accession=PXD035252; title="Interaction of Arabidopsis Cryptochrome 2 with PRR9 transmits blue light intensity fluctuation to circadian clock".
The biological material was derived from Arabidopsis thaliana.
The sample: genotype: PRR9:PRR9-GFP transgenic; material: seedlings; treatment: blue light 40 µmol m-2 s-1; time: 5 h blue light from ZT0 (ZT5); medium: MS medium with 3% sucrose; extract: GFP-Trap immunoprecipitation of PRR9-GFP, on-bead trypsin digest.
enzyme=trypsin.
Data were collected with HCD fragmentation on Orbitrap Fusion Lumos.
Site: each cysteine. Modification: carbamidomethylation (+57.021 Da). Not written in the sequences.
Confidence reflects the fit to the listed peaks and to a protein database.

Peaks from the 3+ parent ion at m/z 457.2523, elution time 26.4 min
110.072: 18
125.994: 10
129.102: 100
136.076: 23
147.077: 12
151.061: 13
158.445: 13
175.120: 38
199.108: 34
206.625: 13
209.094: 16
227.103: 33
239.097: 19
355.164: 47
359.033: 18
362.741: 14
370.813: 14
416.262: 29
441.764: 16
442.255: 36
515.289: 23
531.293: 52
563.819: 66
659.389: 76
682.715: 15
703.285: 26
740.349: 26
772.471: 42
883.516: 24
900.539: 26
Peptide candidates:
* KDPEQIKDQIR [firm]
Mods: none
Chemical formula: C58H100N18O20
Calculated monoisotopic mass: 1368.7361 Da
Precursor error: -0.8 ppm
Share of listed intensity explained: 57%
Stretches of unproven order: K1-D2, Q9-I10
Matched peaks: y5 659.389 | y9++ 563.819 | y4 531.293 | internal PEQ 355.164 | y6 772.471 | y1 175.120 | y7-NH3++ 442.255 | b2-NH3 227.103 | y3 416.262 | y7 900.539 | y7-NH3 883.516 | y8++ 515.289 | y7-H2O++ 441.764